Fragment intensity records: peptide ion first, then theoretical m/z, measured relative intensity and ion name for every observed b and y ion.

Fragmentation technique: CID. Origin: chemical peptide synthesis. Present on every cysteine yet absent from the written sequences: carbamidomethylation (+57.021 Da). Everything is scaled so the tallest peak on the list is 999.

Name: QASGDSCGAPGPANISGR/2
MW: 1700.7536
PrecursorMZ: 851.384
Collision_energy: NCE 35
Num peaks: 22
319.172 30 y3
432.257 20 y4
459.183 10 b5
546.215 70 b6
617.337 30 y6
706.246 10 b7
714.389 50 y7
751.836 50 y16++
763.268 10 b8
771.411 30 y8
787.355 20 y17++
834.305 260 b9
868.464 999 y9
939.501 40 y10
988.379 10 b11
996.522 80 y11
1156.553 50 y12
1243.585 60 y13
1270.512 10 b14
1383.596 30 b15
1415.633 10 y15
1502.665 10 y16

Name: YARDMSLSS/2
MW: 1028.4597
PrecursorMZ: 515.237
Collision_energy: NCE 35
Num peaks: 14
193.082 384 y2
235.108 26 b2
306.166 26 y3
391.209 38 b3
393.198 38 y4
398.187 38 y7++
419.200 77 b7++
462.716 640 b8++
506.236 320 b4
637.276 115 b5
724.308 128 b6
795.367 64 y7
837.392 999 b7
924.424 115 b8

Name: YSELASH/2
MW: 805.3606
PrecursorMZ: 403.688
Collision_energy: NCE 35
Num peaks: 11
156.077 40 y1
243.109 100 y2
251.103 559 b2
314.146 280 y3
322.156 10 y6++
380.145 110 b3
427.230 340 y4
493.229 100 b4
556.273 999 y5
564.266 30 b5
643.305 330 y6

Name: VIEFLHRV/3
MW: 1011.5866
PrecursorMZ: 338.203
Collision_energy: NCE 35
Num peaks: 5
213.160 120 b2
400.724 999 y6++
411.246 30 y3
457.266 420 y7++
524.330 10 y4